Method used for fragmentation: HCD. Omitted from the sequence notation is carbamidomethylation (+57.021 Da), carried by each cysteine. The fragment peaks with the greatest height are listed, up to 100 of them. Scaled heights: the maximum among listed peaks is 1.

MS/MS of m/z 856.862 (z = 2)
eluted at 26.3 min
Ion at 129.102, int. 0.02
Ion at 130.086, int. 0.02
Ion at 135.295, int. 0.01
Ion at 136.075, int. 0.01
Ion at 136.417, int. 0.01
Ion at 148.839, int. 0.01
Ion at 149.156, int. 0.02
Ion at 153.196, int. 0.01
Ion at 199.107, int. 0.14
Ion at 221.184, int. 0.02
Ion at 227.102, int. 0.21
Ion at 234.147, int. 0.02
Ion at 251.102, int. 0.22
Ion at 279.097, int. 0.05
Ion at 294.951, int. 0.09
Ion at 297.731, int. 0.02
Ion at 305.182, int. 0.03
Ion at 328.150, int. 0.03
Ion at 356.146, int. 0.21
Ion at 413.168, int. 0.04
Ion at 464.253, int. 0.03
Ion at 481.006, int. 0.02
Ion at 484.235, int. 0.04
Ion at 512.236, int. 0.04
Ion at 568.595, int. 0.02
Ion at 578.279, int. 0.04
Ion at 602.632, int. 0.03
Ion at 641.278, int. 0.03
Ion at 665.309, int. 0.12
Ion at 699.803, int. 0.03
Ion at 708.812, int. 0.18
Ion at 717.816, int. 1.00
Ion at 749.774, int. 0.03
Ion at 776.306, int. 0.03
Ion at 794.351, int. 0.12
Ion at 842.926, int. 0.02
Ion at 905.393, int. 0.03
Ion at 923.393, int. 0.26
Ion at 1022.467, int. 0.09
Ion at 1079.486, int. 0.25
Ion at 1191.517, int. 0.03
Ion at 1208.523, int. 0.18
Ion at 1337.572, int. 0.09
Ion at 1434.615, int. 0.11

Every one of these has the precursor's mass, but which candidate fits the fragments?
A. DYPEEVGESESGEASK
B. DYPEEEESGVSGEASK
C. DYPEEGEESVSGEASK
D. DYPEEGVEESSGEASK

The peptide is DYPEEGVEESSGEASK (D). The matched b and y ions number 11 for A, 9 for B, 10 for C and 13 for D.

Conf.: 99%
Peak assignments: 129.102 is y1-H2O, 130.086 is y1-NH3, 136.075 is imm(Y), 199.107 is int PE-CO, 227.102 is int PE, 234.147 is y2, 251.102 is a2, 279.097 is b2, 305.182 is y3, 356.146 is int PEE, 413.168 is int PEEG, 512.236 is int PEEGV, 578.279 is y6, 641.278 is int PEEGVE, 665.309 is y7, 708.812 is y14-H2O²⁺, 717.816 is y14²⁺, 794.351 is y8, 905.393 is y9-H2O, 923.393 is y9, 1022.467 is y10, 1079.486 is y11, 1191.517 is y12-NH3, 1208.523 is y12, 1337.572 is y13, 1434.615 is y14